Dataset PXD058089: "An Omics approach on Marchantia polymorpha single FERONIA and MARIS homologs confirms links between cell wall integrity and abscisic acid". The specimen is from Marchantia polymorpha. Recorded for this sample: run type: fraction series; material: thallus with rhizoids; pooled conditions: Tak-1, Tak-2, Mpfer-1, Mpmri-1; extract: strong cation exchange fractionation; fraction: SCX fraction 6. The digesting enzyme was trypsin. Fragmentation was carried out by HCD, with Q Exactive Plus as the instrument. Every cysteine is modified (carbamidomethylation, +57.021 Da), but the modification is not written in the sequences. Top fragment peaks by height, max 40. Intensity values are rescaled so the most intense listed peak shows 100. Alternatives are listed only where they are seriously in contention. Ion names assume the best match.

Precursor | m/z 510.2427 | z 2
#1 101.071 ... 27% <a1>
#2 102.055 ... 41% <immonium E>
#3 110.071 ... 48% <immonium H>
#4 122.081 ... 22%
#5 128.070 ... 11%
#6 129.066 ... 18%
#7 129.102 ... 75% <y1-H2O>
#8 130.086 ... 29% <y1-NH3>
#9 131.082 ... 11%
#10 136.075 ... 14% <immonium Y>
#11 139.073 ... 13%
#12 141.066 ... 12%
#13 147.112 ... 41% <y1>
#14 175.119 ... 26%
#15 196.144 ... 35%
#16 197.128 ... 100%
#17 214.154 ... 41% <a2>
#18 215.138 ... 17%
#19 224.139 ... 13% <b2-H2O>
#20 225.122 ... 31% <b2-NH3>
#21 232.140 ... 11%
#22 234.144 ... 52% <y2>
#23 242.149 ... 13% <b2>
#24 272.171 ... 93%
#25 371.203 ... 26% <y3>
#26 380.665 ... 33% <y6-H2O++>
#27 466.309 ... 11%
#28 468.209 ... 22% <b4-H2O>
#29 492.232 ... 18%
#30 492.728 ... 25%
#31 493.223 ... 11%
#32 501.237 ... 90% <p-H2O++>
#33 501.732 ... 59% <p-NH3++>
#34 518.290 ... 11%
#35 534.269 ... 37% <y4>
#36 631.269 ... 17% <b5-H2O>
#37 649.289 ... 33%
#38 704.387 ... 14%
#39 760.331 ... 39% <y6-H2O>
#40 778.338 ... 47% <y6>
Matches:
- QLEDYHSK - 0.99
Precursor error: -1.1 ppm | Intensity explained: 62% | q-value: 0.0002 | Residues whose order the peaks leave open: Q1-L2, E3-D4